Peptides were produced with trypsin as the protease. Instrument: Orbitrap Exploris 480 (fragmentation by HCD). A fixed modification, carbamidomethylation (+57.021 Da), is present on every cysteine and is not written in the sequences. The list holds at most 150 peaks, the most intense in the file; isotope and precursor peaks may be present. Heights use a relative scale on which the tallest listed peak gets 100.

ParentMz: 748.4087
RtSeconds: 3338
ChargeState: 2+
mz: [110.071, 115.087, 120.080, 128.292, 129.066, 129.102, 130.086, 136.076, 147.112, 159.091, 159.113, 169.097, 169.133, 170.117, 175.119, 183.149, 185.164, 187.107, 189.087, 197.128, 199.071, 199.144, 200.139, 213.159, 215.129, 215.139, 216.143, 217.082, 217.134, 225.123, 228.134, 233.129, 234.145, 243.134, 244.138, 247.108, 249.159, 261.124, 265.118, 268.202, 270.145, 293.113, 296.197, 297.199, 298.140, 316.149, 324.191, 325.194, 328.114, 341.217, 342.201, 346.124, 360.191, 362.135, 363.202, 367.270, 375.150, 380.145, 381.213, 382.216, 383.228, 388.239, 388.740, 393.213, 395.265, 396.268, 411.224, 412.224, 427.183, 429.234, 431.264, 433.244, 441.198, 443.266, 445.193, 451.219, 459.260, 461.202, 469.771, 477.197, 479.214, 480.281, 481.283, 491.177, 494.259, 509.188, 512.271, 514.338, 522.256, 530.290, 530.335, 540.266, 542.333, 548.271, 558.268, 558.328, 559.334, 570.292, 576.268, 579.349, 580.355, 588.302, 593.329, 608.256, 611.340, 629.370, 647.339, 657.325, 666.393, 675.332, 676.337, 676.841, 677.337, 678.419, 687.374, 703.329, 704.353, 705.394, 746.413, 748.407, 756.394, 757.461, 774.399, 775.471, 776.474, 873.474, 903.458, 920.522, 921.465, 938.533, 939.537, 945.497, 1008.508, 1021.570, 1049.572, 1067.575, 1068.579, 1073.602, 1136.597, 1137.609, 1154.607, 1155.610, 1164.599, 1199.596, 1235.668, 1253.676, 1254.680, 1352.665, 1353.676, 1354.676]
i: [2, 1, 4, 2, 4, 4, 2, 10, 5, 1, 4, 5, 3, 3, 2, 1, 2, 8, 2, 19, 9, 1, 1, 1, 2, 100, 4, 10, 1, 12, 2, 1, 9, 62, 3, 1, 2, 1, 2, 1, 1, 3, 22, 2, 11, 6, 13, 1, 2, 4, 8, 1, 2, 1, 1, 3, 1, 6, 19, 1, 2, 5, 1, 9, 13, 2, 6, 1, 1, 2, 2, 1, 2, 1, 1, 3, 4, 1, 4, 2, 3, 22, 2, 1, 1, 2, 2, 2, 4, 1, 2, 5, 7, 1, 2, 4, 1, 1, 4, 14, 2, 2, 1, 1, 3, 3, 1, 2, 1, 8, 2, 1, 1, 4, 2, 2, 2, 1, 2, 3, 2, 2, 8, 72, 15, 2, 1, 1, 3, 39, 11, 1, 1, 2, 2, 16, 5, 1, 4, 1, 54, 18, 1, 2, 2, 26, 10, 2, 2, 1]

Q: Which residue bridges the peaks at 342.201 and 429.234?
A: The residue matching the gap of 87.033 is serine (S), residue mass 87.032.

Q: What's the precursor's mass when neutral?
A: Result 1494.803 Da; calc: (m/z − 1.00728) × 2.

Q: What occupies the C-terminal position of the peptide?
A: Lysine, i.e. K.

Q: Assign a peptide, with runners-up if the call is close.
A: EIVSEYPVVVFSK
Probability: 99%

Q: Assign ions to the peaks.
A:
147.112: y1
234.145: y2
381.213: y3
480.281: y4
579.349: y5
678.419: y6
775.471: y7
388.239: y7^2
938.533: y8
469.771: y8^2
1067.575: y9
1154.607: y10
1253.676: y11
243.134: b2
342.201: b3
429.234: b4
129.102: y1-H2O
130.086: y1-NH3
363.202: y3-H2O
757.461: y7-H2O
920.522: y8-H2O
1049.572: y9-H2O
1136.597: y10-H2O
1235.668: y11-H2O
225.123: b2-H2O
324.191: b3-H2O
411.224: b4-H2O
540.266: b5-H2O
703.329: b6-H2O
215.139: a2
748.407: precursor^2
159.113: int(VS-CO)
169.097: int(VS-H2O)
169.133: int(PV-CO)
185.164: int(IV-CO)
187.107: int(VS)
189.087: int(SE-CO)
197.128: int(PV)
199.071: int(SE-H2O)
199.144: int(VV)
213.159: int(IV)
217.082: int(SE)
233.129: int(YP-CO)
261.124: int(YP)
265.118: int(EY-CO)
293.113: int(EY)
296.197: int(PVV)
298.140: int(VSE-H2O)
316.149: int(VSE)
360.191: int(YPV)
362.135: int(SEY-H2O)
380.145: int(SEY)
395.265: int(PVVV)
433.244: int(VVFS)
459.260: int(YPVV)
477.197: int(SEYP)
479.214: int(VSEY)
542.333: int(PVVVF)
120.080: F immonium
136.076: Y immonium
216.143: a2 13C
244.138: b2 13C
297.199: int(PVV) 13C
325.194: b3-H2O 13C
382.216: y3 13C
388.740: y7^2 13C
396.268: int(PVVV) 13C
412.224: b4-H2O 13C
481.283: y4 13C
580.355: y5 13C
776.474: y7 13C
939.537: y8 13C
1068.579: y9 13C
1137.609: y10-H2O 13C
1155.610: y10 13C
1254.680: y11 13C